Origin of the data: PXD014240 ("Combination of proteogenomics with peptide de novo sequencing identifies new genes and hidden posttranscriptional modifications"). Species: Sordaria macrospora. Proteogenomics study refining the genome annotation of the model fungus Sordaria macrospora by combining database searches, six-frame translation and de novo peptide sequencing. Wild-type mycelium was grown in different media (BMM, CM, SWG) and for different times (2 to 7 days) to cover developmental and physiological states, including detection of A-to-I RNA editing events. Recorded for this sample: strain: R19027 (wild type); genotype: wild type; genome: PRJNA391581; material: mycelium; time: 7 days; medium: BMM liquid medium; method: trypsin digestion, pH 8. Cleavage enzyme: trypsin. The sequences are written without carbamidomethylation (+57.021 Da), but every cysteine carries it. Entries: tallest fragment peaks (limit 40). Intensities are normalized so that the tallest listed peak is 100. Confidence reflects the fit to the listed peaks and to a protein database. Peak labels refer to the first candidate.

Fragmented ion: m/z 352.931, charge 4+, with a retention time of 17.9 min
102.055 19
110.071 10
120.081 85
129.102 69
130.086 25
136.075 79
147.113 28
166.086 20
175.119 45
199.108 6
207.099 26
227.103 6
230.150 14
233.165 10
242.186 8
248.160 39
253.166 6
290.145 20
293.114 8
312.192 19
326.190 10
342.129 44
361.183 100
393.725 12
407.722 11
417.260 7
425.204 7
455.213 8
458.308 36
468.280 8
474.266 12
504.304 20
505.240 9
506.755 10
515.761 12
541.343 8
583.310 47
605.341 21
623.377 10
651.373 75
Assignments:
102.055 → immonium E
110.071 → immonium H
120.081 → immonium F
129.102 → y1-H2O
130.086 → y1-NH3
136.075 → immonium Y
147.113 → y1
230.150 → y2-H2O
233.165 → a2
248.160 → y2
293.114 → int. YE
326.190 → b5^2
407.722 → b6^2
417.260 → b3
504.304 → int. LRPH
506.755 → b8-H2O^2
515.761 → b8^2
623.377 → a5
651.373 → b5
Call: FLRPHYESMTK
P(correct): 0.99
Modifications: none; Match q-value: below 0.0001; Taxon: Sordaria macrospora; Measured neutral mass: 1407.695 Da